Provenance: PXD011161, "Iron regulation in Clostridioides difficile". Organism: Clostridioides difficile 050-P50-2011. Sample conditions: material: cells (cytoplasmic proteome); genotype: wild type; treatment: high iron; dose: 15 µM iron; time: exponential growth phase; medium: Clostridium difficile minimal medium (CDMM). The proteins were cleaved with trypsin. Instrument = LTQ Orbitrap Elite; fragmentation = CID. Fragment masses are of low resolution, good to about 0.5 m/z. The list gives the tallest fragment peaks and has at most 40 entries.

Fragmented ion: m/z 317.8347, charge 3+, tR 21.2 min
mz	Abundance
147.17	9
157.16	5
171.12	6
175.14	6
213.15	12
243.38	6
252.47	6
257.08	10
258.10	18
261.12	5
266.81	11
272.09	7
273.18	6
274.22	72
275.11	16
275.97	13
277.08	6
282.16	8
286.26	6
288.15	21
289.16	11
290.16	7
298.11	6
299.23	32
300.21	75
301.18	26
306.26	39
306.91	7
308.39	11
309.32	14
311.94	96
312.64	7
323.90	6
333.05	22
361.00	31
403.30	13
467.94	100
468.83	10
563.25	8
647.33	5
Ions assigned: 311.94 [prec-H2O³⁺], 333.05 [b5²⁺], 288.15 [y2], 266.81 [y4²⁺], 257.08 [b2], 175.14 [y1], 157.16 [y1-H2O]
Candidate: QKYEDLR
Conf.: secure
Formula: C41H66N12O14
Mass error: +0.1 ppm
Explained intensity: 22%
Bonds covered: 4 of 6
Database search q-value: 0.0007
Observed mass: 950.482 Da
Order not fixed by the main ion series: Q1-K2, E4-D5